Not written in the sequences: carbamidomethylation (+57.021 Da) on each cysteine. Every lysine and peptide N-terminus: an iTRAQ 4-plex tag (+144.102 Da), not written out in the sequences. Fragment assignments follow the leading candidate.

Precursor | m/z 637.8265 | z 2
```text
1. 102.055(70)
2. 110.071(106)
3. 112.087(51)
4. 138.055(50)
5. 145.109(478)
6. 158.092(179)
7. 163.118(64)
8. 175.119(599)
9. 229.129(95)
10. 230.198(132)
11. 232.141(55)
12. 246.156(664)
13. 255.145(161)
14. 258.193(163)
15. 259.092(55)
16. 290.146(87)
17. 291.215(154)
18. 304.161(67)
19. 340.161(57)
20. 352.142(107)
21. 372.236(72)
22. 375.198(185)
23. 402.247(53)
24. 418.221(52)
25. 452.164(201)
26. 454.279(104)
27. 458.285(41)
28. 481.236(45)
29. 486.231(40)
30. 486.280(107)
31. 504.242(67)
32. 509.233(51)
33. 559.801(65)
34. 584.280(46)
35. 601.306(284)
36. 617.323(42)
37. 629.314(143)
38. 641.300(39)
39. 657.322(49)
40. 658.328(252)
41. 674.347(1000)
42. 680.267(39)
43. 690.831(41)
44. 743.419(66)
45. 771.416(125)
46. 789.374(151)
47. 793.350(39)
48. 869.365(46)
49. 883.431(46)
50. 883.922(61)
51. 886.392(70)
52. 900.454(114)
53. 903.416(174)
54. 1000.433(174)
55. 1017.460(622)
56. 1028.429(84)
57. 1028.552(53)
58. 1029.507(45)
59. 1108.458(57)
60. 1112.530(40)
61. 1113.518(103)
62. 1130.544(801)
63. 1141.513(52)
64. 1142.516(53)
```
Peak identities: 175.119 -> y1, 246.156 -> y2, 375.198 -> y3, 504.242 -> y4, 617.323 -> y5, 674.347 -> y6, 789.374 -> y7, 903.416 -> y8, 1017.460 -> y9, 509.233 -> y9(2+), 258.193 -> b1, 372.236 -> b2, 486.280 -> b3, 601.306 -> b4, 658.328 -> b5, 771.416 -> b6, 900.454 -> b7, 158.092 -> y1-NH3, 229.129 -> y2-NH3, 486.231 -> y4-H2O, 657.322 -> y6-NH3, 886.392 -> y8-NH3, 1000.433 -> y9-NH3, 584.280 -> b4-NH3, 641.300 -> b5-NH3, 883.431 -> b7-NH3, 230.198 -> a1, 458.285 -> a3, 743.419 -> a6, 629.314 -> precursor-NH3(2+), 259.092 -> int. EE, 102.055 -> immonium E, 112.087 -> immonium R-NH3, 145.109 -> tag ion
Assignment: LNNDGLEEAR
Est. probability: 0.99
Alternatives: n/a
Modifications: only the fixed ones; Molecular formula: C49[13C]3H87N16[15N]O20; Calculated monoisotopic mass: 1273.6384 Da; Precursor mass error: +0.0 ppm; Explained intensity: 69%; Bonds covered: 9 of 9; Protein match: Bisphosphoglycerate mutase (Bpgm, P15327); Precursor neutral mass: 1273.638 Da; Order taken from the database: none

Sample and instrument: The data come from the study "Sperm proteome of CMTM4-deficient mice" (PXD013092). Sample species: Mus musculus. Cmtm4 knockout mice made by CRISPR-Cas9 show male infertility. Sperm proteins from pooled knockout and wild-type mice were compared by iTRAQ-labelled quantitative proteomics. Sample conditions: material: sperm; itraq mix: Cmtm4 knockout and wild type. Protein digestion was performed with trypsin. The instrument used was Q Exactive.